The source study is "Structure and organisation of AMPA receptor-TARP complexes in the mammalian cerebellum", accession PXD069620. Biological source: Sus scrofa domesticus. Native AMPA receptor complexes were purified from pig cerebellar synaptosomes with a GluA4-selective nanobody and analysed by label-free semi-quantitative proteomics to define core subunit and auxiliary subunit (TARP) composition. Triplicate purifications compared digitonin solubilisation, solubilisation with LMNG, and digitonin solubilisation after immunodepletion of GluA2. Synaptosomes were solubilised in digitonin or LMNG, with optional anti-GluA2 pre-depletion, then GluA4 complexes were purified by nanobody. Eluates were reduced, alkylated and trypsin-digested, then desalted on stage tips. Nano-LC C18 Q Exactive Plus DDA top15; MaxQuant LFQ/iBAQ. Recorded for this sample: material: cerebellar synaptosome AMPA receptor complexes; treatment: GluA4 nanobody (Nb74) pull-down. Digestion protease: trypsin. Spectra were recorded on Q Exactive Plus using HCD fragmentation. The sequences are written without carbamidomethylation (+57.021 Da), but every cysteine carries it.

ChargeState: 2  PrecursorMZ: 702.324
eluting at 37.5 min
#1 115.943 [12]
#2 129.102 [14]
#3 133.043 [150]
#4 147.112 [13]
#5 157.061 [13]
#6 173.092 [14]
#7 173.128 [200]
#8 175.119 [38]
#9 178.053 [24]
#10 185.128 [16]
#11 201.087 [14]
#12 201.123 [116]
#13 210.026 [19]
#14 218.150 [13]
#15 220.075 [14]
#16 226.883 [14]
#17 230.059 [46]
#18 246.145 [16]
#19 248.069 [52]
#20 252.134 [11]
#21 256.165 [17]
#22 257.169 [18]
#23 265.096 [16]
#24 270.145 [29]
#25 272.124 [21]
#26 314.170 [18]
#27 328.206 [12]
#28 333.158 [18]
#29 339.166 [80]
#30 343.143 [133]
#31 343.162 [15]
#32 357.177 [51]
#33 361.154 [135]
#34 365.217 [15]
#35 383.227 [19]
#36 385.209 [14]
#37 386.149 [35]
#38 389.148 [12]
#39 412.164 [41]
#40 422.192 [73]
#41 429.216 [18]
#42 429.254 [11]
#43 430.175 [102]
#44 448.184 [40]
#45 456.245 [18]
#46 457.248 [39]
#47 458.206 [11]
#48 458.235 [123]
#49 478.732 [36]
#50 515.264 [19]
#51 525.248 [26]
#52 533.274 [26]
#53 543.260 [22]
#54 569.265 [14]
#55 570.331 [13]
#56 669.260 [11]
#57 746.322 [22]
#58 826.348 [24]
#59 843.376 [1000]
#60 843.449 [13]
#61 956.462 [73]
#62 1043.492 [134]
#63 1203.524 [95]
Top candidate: SICSLPCQPGER
Posterior probability: 99%
Bonds covered: 7 of 11; Order not fixed by the main ion series: S1-I2, C7-Q8, P9-E11
Peak identities:
y7: 843.376
a2: 173.128
imm(C(cam)): 133.043
b3: 361.154
y9: 1043.492
b3-H2O: 343.143
y4: 458.235
b2: 201.123
b4-H2O: 430.175
y10: 1203.524
y7 2+: 422.192
y8: 956.462
internal CS: 248.069
internal CS-H2O: 230.059
b4: 448.184
y1: 175.119
y8 2+: 478.732
internal PCQ: 386.149
y7-NH3: 826.348
b5-H2O: 543.260
y6: 746.322
a3: 333.158
internal CS-CO: 220.075
y5-NH3: 569.265
internal CSLP: 458.206